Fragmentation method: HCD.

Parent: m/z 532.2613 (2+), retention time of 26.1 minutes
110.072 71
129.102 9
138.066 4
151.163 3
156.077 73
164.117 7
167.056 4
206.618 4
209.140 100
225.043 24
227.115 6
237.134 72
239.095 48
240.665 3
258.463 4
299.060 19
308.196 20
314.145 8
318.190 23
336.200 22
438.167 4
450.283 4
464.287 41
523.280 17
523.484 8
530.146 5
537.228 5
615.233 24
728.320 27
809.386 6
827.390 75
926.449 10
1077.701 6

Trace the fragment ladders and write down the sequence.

Precursor m/z 532.2613 at 2+ works out to 1062.508 Da neutral mass.

For the y series, read from the C-terminus and start from water plus a proton (19.018):
y1 156.077: +137.059 = H
y2 227.115: +71.038 = A
y3 314.145: +87.030 = S
y(n) 615.233: +301.088 = a gap that could be D + W
y(n) 728.320: +113.087 = L/I
y(n) 827.390: +99.070 = V
y(n) 926.449: +99.059 = V
Remainder from the last y ion to MH+: 137.07 = H

b series, N-terminal residue first, counted from a proton (1.007):
b2 237.134: +236.127 = a gap that could be H + V
b3 336.200: +99.066 = V

So far the sequence reads HVVL<301.088>SAH, with masses in place of the unread parts. Mass does not tell L from I, so L stands for either.

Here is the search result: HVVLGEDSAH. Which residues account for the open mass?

- GED: calculated 301.091, observed 301.088
The peptide's calculated mass is 1062.509 Da.

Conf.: 0.99
Matched peaks:
  110.072 immonium H
  138.066 y1-H2O
  156.077 y1
  209.140 a2
  227.115 y2
  237.134 b2
  314.145 y3
  318.190 b3-H2O
  336.200 b3
  615.233 y6
  728.320 y7
  809.386 y8-H2O
  827.390 y8
  926.449 y9